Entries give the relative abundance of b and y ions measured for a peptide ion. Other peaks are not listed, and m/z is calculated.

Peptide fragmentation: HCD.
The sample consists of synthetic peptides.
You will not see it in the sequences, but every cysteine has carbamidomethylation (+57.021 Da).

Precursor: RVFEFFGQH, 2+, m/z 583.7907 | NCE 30
156.08 999 y1
256.18 10 b2
284.14 30 y2
341.16 110 y3
403.25 30 b3
413.72 10 b6++
442.23 20 b7++
488.23 60 y4
532.29 130 b4
635.29 40 y5
679.36 180 b5
826.42 160 b6
883.45 220 b7
911.40 10 y7
1010.47 10 y8
1011.50 639 b8

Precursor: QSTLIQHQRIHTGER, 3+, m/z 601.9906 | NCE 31
175.12 140 y1
216.10 100 b2
300.15 10 y5++
317.15 40 b3
361.18 30 y3
430.23 20 b4
434.74 80 y7++
462.23 70 y4
498.77 240 y8++
546.80 10 b9++
567.30 559 y9++
599.29 90 y5
631.33 999 y10++
687.87 779 y11++
712.37 40 y6
744.41 390 y12++
794.94 759 y13++
815.43 30 b14++
838.45 400 y14++

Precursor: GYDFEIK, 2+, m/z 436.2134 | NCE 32
147.11 270 y1
221.09 210 b2
260.20 589 y2
336.12 60 b3
389.24 100 y3
536.31 370 y4
651.33 999 y5

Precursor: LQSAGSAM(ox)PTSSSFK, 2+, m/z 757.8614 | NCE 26
147.11 40 y1
242.15 829 b2
294.18 30 y2
329.18 230 b3
381.21 40 y3
400.22 50 b4
450.71 20 y8++
457.24 20 b5
468.25 60 y4
529.74 10 y10++
544.27 30 b6
555.28 80 y5
558.26 40 y11++
593.77 20 y12++
615.31 40 b7
637.29 190 y13++
656.33 20 y6
701.32 90 y14++
753.38 739 y7
762.35 80 b8
900.41 210 y8
971.45 200 y9
1058.48 140 y10
1115.50 470 y11
1186.54 250 y12
1273.57 999 y13

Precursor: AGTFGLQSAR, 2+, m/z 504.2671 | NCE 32
129.07 30 b2
175.12 80 y1
230.11 150 b3
246.16 30 y2
287.67 20 y5++
333.19 150 y3
389.71 110 y7++
461.25 300 y4
574.33 220 y5
631.35 999 y6
778.42 330 y7
879.47 30 y8
936.49 30 y9

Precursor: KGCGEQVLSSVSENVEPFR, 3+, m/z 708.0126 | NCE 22
175.12 60 y1
186.12 20 b2
330.64 30 b6++
380.18 120 b7++
381.20 30 y6++
419.24 689 y3
436.72 210 b8++
480.23 120 b9++
489.24 100 y8++
523.75 40 b10++
532.22 30 b5
538.77 30 y9++
548.28 649 y4
573.28 70 b11++
582.29 30 y10++
616.80 210 b12++
625.80 30 y11++
647.35 230 y5
660.28 110 b6
681.32 30 b13++
738.34 190 b14++
759.35 460 b7
761.39 410 y6
787.88 400 b15++
852.40 130 b16++
872.43 280 b8
890.44 300 y7
959.46 190 b9
977.47 999 y8
1046.49 170 b10
1076.54 110 y9
1145.56 220 b11
1163.57 80 y10
1232.59 50 b12
1250.60 140 y11
1361.64 40 b13

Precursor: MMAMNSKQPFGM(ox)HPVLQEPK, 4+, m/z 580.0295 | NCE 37
147.11 150 y1
244.17 999 y2
263.09 240 b2
334.13 170 b3
373.21 60 y3
405.74 140 y7++
474.27 70 y8++
501.27 60 y4
547.79 20 y9++
551.29 10 y14+++
576.30 50 y10++
614.35 200 y5
649.83 50 y11++
662.00 10 y17+++
685.68 20 y18+++
698.36 230 y12++
713.42 100 y6
729.36 20 y19+++
810.47 589 y7
826.43 20 y14++
869.95 20 y15++
922.39 20 b8
926.97 10 y16++
947.53 80 y8
992.49 10 y17++
1151.59 20 y10
1395.71 50 y12

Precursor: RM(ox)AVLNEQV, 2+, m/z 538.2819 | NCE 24
118.09 176 y1
246.14 411 y2
351.19 118 b6++
375.19 176 y3
415.71 940 b7++
474.25 764 b4
479.74 470 b8++
587.33 764 b5
701.38 881 y6
830.42 999 b7
958.48 235 b8

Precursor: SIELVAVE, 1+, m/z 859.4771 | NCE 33
148.06 20 y1
201.12 370 b2
247.13 90 y2
318.17 20 y3
330.17 999 b3
443.25 679 b4
542.32 190 b5
613.36 110 b6

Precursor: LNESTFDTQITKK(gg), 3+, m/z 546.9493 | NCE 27
228.13 470 b2
261.16 360 y1
302.19 40 y4++
357.18 180 b3
389.25 280 y2
416.75 100 y6++
444.21 50 b4
490.30 819 y3
545.26 80 b5
547.80 70 y8++
598.32 110 y9++
603.38 999 y4
641.84 110 y10++
692.33 100 b6
706.36 290 y11++
731.44 220 y5
763.38 330 y12++
807.35 250 b7
832.49 210 y6
908.40 90 b8
947.52 200 y7
1036.46 130 b9
1094.58 90 y8

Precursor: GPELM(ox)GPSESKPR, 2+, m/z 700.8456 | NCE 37
155.08 340 b2
175.12 90 y1
272.17 240 y2
284.12 579 b3
397.21 50 b4
400.27 60 y3
400.72 60 y7++
429.23 50 y8++
487.30 180 y4
502.75 40 y9++
544.24 30 b5
559.29 60 y10++
616.34 40 y5
672.33 40 y12++
703.37 50 y6
800.43 320 y7
857.45 999 y8
1004.48 240 y9
1117.57 70 y10
1246.61 50 y11